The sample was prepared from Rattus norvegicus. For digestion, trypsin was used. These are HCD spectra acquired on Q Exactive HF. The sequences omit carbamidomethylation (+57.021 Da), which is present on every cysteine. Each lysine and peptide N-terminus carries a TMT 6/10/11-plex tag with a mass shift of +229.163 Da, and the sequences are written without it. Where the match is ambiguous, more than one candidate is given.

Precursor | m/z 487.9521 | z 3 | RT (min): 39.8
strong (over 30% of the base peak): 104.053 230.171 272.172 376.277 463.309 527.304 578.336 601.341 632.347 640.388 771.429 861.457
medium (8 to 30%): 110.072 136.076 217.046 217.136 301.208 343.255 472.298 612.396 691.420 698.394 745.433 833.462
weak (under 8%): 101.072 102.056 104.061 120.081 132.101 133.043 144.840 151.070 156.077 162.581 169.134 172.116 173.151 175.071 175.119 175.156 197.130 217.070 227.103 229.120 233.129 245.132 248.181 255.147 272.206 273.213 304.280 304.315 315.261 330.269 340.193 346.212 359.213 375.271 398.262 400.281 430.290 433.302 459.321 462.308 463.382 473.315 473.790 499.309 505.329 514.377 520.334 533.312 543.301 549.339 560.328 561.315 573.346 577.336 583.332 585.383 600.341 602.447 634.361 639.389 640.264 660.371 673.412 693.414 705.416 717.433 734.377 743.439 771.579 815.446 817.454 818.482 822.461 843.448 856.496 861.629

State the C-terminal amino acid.
Lysine [K].

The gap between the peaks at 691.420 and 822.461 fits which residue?
The residue mass of methionine (M) is 131.040, which matches the gap of 131.041.

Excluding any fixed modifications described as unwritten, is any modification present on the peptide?
Yes, it carries deamidation on N7.

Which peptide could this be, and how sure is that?
APEIMLN[Deamidated]SK
Reliability: 0.99

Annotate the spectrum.
y1+ (376.277); y2+ (463.309); y3+ (578.336); y4+ (691.420); y4++ (346.212); y5+ (822.461); b1+ (301.208); b2+ (398.262); b3+ (527.304); b4+ (640.388); b5+ (771.429); y3-H2O+ (560.328); y4-H2O+ (673.412); a1+ (273.213); a3+ (499.309); a4+ (612.396); a5+ (743.439); int IM-CO (217.136); int PE (227.103); int LN[Deamidated] (229.120); int IM (245.132); Imm-E (102.056); Imm-M (104.053); whole tag (230.171)

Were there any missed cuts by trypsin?
Missed cleavages: none.

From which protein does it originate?
Mitogen-activated protein kinase 1 (Mapk1, P63086), residues 193 to 201 (shared; other genes: 2).

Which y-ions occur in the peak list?
y1, y2, y3, y4 and y5.

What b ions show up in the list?
b1, b2, b3, b4 and b5.